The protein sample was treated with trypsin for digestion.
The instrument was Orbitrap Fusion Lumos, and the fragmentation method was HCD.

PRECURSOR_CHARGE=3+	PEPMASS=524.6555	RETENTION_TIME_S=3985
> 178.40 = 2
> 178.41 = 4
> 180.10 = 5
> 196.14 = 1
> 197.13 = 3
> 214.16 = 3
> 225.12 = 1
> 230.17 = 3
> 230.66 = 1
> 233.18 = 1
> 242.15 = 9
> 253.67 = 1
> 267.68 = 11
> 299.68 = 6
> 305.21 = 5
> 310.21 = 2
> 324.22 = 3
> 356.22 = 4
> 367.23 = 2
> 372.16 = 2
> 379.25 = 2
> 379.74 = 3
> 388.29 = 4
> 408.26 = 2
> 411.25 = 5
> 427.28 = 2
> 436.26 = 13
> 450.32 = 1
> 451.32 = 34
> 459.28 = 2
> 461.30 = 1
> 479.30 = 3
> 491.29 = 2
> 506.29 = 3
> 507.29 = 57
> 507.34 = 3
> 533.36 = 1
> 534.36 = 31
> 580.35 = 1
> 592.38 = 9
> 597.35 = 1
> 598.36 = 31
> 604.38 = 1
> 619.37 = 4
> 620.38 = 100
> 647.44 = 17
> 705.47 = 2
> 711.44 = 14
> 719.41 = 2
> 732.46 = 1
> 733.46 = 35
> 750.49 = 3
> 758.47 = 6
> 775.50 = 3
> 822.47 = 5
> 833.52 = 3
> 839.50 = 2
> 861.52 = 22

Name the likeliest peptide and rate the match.
[TMTpro]-MAILQIM[Oxidation]K[TMTpro] (0.99)

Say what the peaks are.
214.16 = int. LQ-CO, 242.15 = int. LQ, 267.68 = y2-CH4SO^2+, 299.68 = y2^2+, 305.21 = whole tag, 324.22 = y3-CH4SO^2+, 356.22 = y3^2+, 408.26 = a1, 436.26 = b1, 451.32 = y1, 479.30 = a2, 507.29 = b2, 534.36 = y2-CH4SO, 580.35 = y2-H2O, 592.38 = a3, 598.36 = y2, 620.38 = b3, 647.44 = y3-CH4SO, 705.47 = a4, 711.44 = y3, 733.46 = b4, 775.50 = y4-CH4SO, 822.47 = y4-NH3, 833.52 = a5, 839.50 = y4, 861.52 = b5